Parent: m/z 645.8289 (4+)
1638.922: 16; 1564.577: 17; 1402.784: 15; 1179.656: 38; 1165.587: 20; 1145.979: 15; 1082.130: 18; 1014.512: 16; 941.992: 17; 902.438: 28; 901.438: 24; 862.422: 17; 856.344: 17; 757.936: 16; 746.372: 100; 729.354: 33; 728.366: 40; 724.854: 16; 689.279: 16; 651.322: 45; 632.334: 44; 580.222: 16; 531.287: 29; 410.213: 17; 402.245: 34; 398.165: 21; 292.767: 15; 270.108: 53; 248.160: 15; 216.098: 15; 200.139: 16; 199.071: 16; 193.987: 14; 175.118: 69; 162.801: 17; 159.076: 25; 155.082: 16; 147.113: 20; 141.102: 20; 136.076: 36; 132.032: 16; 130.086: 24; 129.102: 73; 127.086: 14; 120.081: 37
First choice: [+26.0157]-DQQQKPLYHHFTTAINTENIR (40%)
Assignments: 746.372 (y6), 175.118 (y1), 270.108 (b2), 651.322 (b10^2), 632.334 (y5), 728.366 (y6-H2O), 120.081 (immonium F), 136.076 (immonium Y), 402.245 (y3), 729.354 (y6-NH3), 531.287 (y4), 398.165 (b3), 1014.512 (y9-NH3), 724.854 (b11^2), 216.098 (int(NT))

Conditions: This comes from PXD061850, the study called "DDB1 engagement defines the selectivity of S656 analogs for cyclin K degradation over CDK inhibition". The analysed material came from Homo sapiens. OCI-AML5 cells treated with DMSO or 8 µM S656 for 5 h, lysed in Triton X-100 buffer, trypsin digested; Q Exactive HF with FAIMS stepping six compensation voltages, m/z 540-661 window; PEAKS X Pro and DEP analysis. Recorded for this sample: strain: OCI-AML5; material: cells. enzyme=trypsin. Instrument and fragmentation method: Q Exactive HF, HCD.